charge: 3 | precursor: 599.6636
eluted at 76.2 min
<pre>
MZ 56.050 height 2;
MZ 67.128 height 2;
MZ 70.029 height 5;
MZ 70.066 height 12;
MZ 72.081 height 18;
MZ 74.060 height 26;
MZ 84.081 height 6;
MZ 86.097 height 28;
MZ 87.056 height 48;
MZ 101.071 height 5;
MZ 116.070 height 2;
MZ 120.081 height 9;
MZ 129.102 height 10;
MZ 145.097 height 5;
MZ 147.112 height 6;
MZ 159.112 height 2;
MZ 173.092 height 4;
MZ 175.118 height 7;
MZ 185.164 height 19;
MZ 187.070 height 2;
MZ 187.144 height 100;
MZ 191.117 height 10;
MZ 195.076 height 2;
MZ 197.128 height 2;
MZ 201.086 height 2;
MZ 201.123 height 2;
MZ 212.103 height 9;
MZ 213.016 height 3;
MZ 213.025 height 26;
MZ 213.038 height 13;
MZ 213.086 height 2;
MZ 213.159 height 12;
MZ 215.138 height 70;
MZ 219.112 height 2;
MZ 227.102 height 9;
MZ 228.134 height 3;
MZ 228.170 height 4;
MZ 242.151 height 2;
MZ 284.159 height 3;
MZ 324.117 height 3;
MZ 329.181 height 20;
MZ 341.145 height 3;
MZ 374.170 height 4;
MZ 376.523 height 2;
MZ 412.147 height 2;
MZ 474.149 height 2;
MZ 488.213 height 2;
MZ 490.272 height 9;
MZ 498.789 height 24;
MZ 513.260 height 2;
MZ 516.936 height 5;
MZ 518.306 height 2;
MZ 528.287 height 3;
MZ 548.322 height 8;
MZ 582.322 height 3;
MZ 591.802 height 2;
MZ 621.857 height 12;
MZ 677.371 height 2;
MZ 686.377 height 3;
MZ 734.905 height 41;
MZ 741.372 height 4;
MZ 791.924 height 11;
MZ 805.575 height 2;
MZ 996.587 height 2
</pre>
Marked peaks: 70.066 is imm P, 72.081 is imm V, 74.060 is a_1, 86.097 is imm L/I, 87.056 is imm N, 101.071 is imm Q, 120.081 is imm F, 175.118 is y_1, 187.144 is a_2, 197.128 is b_2-H2O, 212.103 is internal NP, 215.138 is b_2, 227.102 is internal PE, 228.134 is internal LN, 329.181 is b_3, 341.145 is internal NPE, 374.170 is internal PEF, 488.213 is internal NPEF, 490.272 is y_8-NH3²⁺, 498.789 is y_8²⁺, 518.306 is y_4, 528.287 is y_13³⁺, 548.322 is y_9²⁺, 621.857 is y_10²⁺, 677.371 is y_11-H2O²⁺, 686.377 is y_11²⁺, 734.905 is y_12²⁺, 791.924 is y_13²⁺
Hits:
#1 TLNPEFVPPQRPFVR | 0.99
Chemical formula: C84H129N23O21
Theoretical neutral mass: 1795.9733 Da
Mass error: -2.4 ppm
Intensity explained: 74%
Bond coverage: 8 of 14
From protein: asparagine--tRNA ligase (CNAG_02418, J9VPU9)
Order taken from the database: T1-L2, P8-R11, P12-V14

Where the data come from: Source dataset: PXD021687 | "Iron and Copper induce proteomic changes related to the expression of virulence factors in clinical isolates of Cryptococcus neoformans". Sample origin: Cryptococcus neoformans VNI. Experimental condition: strain: clinical isolate 2807 (VNI); material: cytoplasmic protein extract of yeast cells; medium: minimal medium. Proteolytic enzyme: trypsin. Instrument = Q Exactive HF.